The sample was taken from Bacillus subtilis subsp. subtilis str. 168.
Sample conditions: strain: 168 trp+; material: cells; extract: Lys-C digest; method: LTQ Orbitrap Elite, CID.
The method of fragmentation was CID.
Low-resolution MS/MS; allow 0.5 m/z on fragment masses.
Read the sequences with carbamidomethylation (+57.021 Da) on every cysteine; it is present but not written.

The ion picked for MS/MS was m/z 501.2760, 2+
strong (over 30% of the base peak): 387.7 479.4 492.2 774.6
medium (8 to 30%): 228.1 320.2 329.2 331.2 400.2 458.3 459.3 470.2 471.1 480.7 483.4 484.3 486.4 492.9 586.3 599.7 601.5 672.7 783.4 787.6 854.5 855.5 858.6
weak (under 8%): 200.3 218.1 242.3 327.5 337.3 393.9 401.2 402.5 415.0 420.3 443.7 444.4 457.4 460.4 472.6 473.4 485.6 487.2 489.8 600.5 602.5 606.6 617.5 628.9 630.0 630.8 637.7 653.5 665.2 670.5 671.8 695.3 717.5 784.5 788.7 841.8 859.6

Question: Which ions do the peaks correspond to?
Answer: 200.3 a2, 228.1 b2, 387.7 y7(2+), 420.3 y3, 483.4 b5, 492.2 precursor-H2O(2+), 774.6 y7

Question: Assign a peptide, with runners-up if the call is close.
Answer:
  [+43.0058]-AIPASVICK | high, 85%

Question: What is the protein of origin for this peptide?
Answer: 2-oxoglutarate dehydrogenase E1 component (odhA, P23129), residues 122 to 130.

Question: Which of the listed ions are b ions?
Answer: b2 and b5.

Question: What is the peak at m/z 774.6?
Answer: m/z 774.6 = y7; the last 7 residues (PASVICK), charge 1+.